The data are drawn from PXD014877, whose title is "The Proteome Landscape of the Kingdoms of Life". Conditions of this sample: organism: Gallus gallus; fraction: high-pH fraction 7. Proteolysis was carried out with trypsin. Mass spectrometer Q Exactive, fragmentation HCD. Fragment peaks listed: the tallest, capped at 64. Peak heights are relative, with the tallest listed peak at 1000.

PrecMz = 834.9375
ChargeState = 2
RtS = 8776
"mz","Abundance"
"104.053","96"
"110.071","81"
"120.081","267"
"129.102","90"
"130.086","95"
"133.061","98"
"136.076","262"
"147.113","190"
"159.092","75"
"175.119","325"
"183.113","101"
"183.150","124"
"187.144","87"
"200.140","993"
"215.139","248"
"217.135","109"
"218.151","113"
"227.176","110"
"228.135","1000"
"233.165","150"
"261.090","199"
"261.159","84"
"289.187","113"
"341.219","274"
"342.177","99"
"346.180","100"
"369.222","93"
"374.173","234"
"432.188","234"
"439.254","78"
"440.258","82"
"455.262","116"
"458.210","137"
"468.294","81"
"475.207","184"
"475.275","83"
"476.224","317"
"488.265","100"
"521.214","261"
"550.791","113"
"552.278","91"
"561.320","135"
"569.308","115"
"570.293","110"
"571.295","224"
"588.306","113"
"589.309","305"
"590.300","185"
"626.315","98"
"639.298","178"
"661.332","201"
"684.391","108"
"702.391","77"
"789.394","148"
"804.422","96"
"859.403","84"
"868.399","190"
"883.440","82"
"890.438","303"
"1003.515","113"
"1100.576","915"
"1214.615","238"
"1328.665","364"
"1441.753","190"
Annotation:
y1-H2O 129.102
y1-NH3 130.086
y1 147.113
Imm-W 159.092
internal-LT-CO 187.144
a2 200.140
internal-LT 215.139
y2 218.151
internal-II 227.176
b2 228.135
y3 289.187
b3 341.219
internal-INN 342.177
b4 455.262
y4 475.275
y10 2+ 550.791
b5-NH3 552.278
b5 569.308
y5 590.300
internal-PLTQAD 626.315
y6 661.332
y7 789.394
y8 890.438
y9 1003.515
y10 1100.576
y11 1214.615
y12 1328.665
y13 1441.753
Suggested sequence: NIINNPLTQADWAAK
Match probability: 99%
Formula: C74H117N21O23; Share of listed intensity explained: 55%; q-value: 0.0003; Taxon: Gallus gallus